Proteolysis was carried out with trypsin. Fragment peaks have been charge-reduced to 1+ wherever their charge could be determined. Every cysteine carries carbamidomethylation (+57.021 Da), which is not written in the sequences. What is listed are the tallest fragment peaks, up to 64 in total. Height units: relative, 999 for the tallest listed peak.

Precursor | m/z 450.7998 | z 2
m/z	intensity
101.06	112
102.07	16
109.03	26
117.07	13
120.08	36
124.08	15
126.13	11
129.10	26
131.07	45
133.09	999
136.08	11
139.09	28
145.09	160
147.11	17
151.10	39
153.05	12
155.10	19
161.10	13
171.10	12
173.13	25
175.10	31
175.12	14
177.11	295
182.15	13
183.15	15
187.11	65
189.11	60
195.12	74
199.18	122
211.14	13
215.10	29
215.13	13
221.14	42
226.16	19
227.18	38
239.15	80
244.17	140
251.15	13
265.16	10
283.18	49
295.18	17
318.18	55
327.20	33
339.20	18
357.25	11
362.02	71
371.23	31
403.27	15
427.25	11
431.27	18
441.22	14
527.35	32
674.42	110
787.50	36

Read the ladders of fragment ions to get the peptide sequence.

Precursor at m/z 450.7998 and 2+, hence neutral mass 899.585 Da.

y series, C-terminal end first, starting from the mass of water plus a proton (19.018):
y1 147.11: +128.09 = K
y2 244.17: +97.06 = P
y3 357.25: +113.08 = L/I
y5 527.35: +170.10 = a gap that could be A + V, or G + L/I
y6 674.42: +147.07 = F
y7 787.50: +113.08 = L/I
Last y -> MH+ (whole peptide): 113.09 = L/I

For the b series, read from the N-terminus and start from a proton (1.007):
b2 227.18: +226.17 = a gap consistent with L/I + L/I
b4 431.27: +204.09 = a gap that could be F + G

Given the precursor mass, the b ion at 431.27 and the y ion at 527.35 break bonds that are 57.02 apart: G
Given the precursor mass, the b ion at 431.27 and the y ion at 357.25 break bonds that are 113.08 apart: L/I

Record: peptide ILFGLLPK, matched; mass 899.584 Da, calculated. The mass differences alone cannot distinguish L from I.

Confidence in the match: 99%
Annotation: 120.08 [imm(F)] | 129.10 [y_1-18] | 147.11 [y_1] | 199.18 [a_2] | 226.16 [y_2-18] | 227.18 [b_2] | 244.17 [y_2] | 357.25 [y_3] | 403.27 [a_4] | 431.27 [b_4] | 527.35 [y_5] | 674.42 [y_6] | 787.50 [y_7]